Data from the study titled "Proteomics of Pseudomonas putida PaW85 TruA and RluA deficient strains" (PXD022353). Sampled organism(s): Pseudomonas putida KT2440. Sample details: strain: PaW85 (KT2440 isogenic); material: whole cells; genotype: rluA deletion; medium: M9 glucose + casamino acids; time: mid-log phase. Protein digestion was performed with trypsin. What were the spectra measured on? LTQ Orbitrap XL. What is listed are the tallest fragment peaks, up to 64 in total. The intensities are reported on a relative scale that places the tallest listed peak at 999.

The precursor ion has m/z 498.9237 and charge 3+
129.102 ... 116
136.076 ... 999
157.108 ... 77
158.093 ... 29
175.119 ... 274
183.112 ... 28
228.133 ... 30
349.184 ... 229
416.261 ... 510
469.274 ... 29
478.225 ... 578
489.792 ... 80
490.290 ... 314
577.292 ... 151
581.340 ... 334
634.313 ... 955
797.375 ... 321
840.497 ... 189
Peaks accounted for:
| m/z | ion |
|---|---|
| 175.119 | y1 |
| 349.184 | y3 |
| 478.225 | y4 |
| 577.292 | y5 |
| 634.313 | y6 |
| 797.375 | y7 |
| 228.133 | b2 |
| 157.108 | y1-18 |
| 158.093 | y1-17 |
| 136.076 | immonium Y |
Plausible peptides:
1) QVLTQQYGVESSR, confident, 99%
Modified residues: none | Mass error: +1.2 ppm | Intensity explained: 69% | Bonds covered: 7 of 12 | Source protein: Outer membrane porin F (oprF, Q88L46) | Species: Pseudomonas putida | Measured neutral mass: 1493.749 Da | Residues whose order the peaks leave open: Q1-V2, L3-Q6